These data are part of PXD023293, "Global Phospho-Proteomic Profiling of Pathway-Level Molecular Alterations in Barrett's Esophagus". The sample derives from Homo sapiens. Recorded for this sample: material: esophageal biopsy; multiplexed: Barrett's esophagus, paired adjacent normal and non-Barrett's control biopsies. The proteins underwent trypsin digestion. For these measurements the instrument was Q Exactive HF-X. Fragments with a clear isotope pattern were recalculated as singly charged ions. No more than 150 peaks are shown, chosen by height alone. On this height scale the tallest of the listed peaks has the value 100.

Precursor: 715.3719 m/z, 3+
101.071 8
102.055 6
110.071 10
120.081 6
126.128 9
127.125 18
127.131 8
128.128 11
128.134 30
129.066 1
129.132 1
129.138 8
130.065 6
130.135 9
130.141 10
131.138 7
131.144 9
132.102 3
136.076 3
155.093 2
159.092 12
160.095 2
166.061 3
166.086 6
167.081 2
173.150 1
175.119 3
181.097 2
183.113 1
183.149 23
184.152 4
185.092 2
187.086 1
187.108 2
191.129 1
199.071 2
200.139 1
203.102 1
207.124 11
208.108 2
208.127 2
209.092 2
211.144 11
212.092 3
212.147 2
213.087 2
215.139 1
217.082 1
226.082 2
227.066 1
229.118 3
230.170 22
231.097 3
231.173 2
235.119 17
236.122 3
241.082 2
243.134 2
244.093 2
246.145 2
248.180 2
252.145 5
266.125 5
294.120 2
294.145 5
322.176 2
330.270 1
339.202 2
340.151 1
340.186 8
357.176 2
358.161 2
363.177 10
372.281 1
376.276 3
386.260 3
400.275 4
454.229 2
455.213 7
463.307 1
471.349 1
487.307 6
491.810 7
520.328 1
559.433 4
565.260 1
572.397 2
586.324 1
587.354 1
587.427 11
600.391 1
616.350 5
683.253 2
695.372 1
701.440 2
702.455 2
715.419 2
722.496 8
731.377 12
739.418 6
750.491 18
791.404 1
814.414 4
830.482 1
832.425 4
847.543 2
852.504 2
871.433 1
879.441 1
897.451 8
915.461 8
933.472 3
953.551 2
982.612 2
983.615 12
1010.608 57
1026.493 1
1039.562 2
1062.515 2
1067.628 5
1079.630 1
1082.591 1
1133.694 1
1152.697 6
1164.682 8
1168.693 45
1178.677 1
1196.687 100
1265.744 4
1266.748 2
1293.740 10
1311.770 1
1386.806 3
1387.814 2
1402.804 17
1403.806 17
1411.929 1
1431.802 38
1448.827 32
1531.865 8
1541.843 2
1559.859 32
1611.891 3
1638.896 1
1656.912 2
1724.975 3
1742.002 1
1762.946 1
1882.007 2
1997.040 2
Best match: [+229.1629]-GLSEDTTEETLK[+229.1629]ESF
Est. probability: 90%
Chemical formula: C87[13C]8H152N18[15N]2O35
Mass error: +0.0 ppm
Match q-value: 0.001
Protein's organism: Homo sapiens
Fragment ions: 102.055 [immonium E], 120.081 [immonium F], 126.128 [tag reporter], 127.125 [tag reporter], 127.131 [tag reporter], 128.128 [tag reporter], 128.134 [tag reporter], 129.132 [tag reporter], 129.138 [tag reporter], 130.135 [tag reporter], 130.141 [tag reporter], 131.138 [tag reporter], 131.144 [tag reporter], 166.086 [y1], 230.170 [intact tag], 231.173 [intact tag iso1], 372.281 [a2], 400.275 [b2], 487.307 [b3], 616.350 [b4], 731.377 [b5], 739.418 [y4], 814.414 [b6-18], 832.425 [b6], 852.504 [y5], 915.461 [b7-18], 933.472 [b7], 953.551 [y6], 1062.515 [b8], 1082.591 [y7], 1762.946 [b12]